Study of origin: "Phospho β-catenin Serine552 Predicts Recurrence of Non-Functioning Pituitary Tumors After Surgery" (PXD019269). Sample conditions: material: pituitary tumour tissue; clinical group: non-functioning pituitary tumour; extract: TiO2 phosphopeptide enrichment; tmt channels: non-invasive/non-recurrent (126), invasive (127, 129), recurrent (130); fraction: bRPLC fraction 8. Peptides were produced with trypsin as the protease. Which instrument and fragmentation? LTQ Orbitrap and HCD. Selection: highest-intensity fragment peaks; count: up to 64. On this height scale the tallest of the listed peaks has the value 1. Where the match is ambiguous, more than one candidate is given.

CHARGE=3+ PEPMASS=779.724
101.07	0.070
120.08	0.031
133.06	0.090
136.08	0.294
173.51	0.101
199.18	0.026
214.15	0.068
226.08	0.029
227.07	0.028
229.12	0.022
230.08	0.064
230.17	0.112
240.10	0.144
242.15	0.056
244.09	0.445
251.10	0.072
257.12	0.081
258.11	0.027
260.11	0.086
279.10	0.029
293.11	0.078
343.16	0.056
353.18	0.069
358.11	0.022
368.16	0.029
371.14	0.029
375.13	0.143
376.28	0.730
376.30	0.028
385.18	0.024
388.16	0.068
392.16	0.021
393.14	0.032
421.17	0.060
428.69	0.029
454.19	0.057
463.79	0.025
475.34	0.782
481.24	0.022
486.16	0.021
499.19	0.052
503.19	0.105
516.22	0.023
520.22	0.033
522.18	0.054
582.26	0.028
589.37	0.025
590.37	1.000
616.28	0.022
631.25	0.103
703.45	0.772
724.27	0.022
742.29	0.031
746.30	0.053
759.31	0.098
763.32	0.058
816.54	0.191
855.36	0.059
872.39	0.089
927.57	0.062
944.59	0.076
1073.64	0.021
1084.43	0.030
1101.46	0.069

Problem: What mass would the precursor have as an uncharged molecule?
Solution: 2336.150 Da = 3 × (m/z − 1.00728).

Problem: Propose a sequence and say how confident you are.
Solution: DQMQQQLNDYEQLLDVK(tmt), probability 99%

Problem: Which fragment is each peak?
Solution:
101.07,immonium Q
136.08,immonium Y
214.15,internal-QL-CO
226.08,b2-H2O+
227.07,b2-NH3+
229.12,internal-LD
230.08,internal-ND
230.17,intact tag
240.10,internal-EQ-H2O
242.15,internal-QL
244.09,b2+
251.10,internal-DY-CO
257.12,internal-QQ
258.11,internal-EQ
260.11,internal-QM
279.10,internal-DY
293.11,internal-YE
343.16,internal-LND
358.11,b3-NH3+
375.13,b3+
376.28,y1+
385.18,internal-QQQ
388.16,internal-QMQ
393.14,internal-NDY
421.17,internal-YEQ
463.79,y6-H2O++
475.34,y2+
486.16,b4-NH3+
503.19,b4+
516.22,internal-QMQQ
522.18,internal-NDYE
590.37,y3+
631.25,b5+
703.45,y4+
742.29,b6-NH3+
759.31,b6+
816.54,y5+
855.36,b7-NH3+
872.39,b7+
927.57,y6-NH3+
944.59,y6+
1073.64,y7+
1084.43,b9-NH3+
1101.46,b9+